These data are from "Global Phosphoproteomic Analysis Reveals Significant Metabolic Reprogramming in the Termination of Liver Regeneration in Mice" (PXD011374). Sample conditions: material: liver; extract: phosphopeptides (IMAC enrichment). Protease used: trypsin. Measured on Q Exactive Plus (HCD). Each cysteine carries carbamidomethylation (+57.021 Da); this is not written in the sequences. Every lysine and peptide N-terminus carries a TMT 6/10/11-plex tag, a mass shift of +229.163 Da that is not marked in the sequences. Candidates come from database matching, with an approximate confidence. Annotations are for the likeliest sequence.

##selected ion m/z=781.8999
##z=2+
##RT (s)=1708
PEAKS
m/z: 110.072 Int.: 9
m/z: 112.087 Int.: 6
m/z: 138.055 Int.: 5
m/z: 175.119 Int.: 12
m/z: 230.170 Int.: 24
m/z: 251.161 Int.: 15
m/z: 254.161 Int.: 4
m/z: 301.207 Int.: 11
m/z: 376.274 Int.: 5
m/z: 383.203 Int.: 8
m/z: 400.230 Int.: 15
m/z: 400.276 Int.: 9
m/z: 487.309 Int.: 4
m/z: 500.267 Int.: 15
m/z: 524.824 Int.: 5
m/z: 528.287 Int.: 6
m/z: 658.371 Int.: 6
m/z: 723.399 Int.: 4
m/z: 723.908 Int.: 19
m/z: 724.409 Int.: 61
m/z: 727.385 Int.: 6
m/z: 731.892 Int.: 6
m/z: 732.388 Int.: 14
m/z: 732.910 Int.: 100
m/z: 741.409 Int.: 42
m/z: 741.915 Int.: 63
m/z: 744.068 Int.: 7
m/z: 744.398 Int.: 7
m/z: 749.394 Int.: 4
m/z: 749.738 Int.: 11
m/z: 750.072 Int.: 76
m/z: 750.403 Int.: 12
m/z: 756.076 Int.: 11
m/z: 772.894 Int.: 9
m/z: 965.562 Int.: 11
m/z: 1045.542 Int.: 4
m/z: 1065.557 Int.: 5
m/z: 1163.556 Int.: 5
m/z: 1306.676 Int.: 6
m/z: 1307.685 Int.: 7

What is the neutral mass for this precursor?
By the relation M = (m/z − 1.00728) × 2, M is 1561.785 Da.

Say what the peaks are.
mz,ion
112.09,imm. R-NH3
175.12,y1
230.17,tag ion
301.21,b1
383.20,y3-NH3
400.23,y3
400.28,b2
487.31,b3
528.29,y4
658.37,b5
724.41,y6
732.91,prec-H3PO4++
741.41,b6-H3PO4
772.89,prec-H2O++
1163.56,b9

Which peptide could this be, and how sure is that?
AVSGNT(+79.97)PVQPQR
Conf.: 99%

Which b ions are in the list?
b1, b2, b3, b5 and b9.

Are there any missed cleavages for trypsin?
No.

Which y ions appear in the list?
y1, y3, y4 and y6.

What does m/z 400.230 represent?
m/z 400.230 = y3; the last 3 residues (PQR), charge 1+.